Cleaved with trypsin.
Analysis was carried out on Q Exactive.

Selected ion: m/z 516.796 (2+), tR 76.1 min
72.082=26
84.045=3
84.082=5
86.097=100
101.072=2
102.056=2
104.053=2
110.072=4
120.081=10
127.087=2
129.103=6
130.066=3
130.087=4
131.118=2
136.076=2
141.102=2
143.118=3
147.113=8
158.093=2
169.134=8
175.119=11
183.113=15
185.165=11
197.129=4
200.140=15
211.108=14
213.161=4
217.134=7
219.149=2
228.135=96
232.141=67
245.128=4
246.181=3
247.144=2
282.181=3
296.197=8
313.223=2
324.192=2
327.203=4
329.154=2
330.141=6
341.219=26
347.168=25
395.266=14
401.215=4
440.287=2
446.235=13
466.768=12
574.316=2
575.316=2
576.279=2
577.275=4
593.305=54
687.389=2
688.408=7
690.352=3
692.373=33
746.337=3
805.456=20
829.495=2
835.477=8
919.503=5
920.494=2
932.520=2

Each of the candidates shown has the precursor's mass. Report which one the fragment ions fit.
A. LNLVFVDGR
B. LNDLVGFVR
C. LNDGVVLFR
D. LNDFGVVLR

LNLVFVDGR, option A. Number of matched b and y ions: 11 for A, 4 for B, 4 for C and 4 for D.

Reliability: almost certain
Fragment assignments: 175.119: y1; 232.141: y2; 347.168: y3; 446.235: y4; 593.305: y5; 692.373: y6; 805.456: y7; 919.503: y8; 228.135: b2; 341.219: b3; 440.287: b4; 158.093: y1-NH3; 329.154: y3-H2O; 330.141: y3-NH3; 576.279: y5-NH3; 211.108: b2-NH3; 324.192: b3-NH3; 200.140: a2; 313.223: a3; 185.165: int(LV-CO); 213.161: int(LV); 219.149: int(VF-CO); 247.144: int(VF); 327.203: int(NLV); 72.082: imm. V; 86.097: imm. L/I; 120.081: imm. F